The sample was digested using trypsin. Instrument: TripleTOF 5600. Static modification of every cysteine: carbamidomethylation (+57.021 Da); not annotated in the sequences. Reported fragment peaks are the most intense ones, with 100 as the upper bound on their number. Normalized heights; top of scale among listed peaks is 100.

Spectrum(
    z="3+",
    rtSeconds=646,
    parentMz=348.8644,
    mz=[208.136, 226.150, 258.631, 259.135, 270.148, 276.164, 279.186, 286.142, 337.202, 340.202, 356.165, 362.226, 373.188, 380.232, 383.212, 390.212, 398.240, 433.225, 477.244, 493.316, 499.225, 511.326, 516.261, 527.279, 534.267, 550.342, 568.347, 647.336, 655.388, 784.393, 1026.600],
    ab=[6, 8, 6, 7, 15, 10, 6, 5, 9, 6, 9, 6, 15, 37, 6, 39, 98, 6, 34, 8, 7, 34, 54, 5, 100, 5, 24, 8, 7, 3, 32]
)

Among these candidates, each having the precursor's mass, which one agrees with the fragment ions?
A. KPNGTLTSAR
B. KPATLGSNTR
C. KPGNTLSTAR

Pick B, KPATLGSNTR.

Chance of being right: 99%
Fragment ions:
m/z 276.164: y2
m/z 390.212: y3
m/z 477.244: y4
m/z 534.267: y5
m/z 647.336: y6
m/z 398.240: b4
m/z 511.326: b5
m/z 568.347: b6
m/z 655.388: b7
m/z 373.188: y3-NH3
m/z 516.261: y5-H2O
m/z 258.631: y5-H2O²⁺
m/z 279.186: b3-H2O
m/z 380.232: b4-H2O
m/z 493.316: b5-H2O
m/z 550.342: b6-H2O
m/z 270.148: internal PAT